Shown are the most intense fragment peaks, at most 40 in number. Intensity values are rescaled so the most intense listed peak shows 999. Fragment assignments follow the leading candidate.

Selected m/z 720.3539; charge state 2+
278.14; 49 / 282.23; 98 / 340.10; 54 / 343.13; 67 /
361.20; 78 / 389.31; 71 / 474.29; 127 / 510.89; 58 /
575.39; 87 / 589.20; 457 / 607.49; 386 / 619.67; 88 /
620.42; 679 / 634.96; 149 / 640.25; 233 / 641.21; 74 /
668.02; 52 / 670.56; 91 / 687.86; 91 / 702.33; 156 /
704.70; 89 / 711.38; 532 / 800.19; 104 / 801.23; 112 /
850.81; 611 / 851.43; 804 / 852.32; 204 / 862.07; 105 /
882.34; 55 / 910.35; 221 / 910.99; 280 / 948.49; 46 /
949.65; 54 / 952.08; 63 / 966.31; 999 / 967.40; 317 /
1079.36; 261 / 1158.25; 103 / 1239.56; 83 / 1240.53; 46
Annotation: 282.23: y2+, 343.13: b3-H2O+, 361.20: b3+, 474.29: b4+, 589.20: b5+, 620.42: y10++, 640.25: y5+, 641.21: y5+ iso1, 711.38: p-H2O++, 800.19: b7+, 851.43: y7+, 852.32: y7+ iso1, 948.49: y8-H2O+, 966.31: y8+, 967.40: y8+ iso1, 1079.36: y9+, 1158.25: b10+, 1239.56: y10+, 1240.53: y10+ iso1
Assignment: VTC[Carbamidomethyl]IDPNPNFEK[Label:13C(6)]
Reliability: high
Modified residues: carbamidomethylation on C3 and a heavy SILAC label on K12
Cleavages seen: 6 of 11
Neutral mass: 1438.693 Da

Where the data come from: The sample derives from Mus musculus. Cleaved with trypsin. MS instrument: LTQ Orbitrap. Expect fragment mass errors of up to 0.5 m/z.